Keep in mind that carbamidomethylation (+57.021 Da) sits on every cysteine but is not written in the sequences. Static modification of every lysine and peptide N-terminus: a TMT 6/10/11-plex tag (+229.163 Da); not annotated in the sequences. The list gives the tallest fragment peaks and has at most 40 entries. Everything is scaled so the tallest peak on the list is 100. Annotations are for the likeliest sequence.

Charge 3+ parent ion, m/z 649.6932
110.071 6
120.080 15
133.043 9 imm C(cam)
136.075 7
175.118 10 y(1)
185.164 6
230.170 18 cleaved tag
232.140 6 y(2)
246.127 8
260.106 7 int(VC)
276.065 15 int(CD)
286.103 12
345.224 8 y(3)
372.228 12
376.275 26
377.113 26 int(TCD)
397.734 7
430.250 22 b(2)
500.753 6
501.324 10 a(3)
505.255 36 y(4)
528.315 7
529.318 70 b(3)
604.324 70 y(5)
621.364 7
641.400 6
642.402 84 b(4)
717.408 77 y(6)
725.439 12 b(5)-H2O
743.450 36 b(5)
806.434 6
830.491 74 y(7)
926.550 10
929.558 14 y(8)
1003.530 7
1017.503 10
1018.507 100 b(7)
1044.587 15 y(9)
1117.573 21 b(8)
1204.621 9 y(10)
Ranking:
  AEVITCDVLLVCIGR (very high, 99%)
Mods: only the fixed ones | Chemical formula: C81[13C]4H148N21[15N]O25S2 | Precursor mass error: +2.3 ppm | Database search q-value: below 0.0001 | From protein: Dihydrolipoyl dehydrogenase (DLD, A0ABI7X6D9) | Order not fixed by the main ion series: A1-E2

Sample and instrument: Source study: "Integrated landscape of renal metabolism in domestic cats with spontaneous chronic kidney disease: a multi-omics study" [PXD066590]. The biological source of the sample is Felis catus. Proteins were proteolysed with trypsin. Which instrument? Orbitrap Fusion Lumos.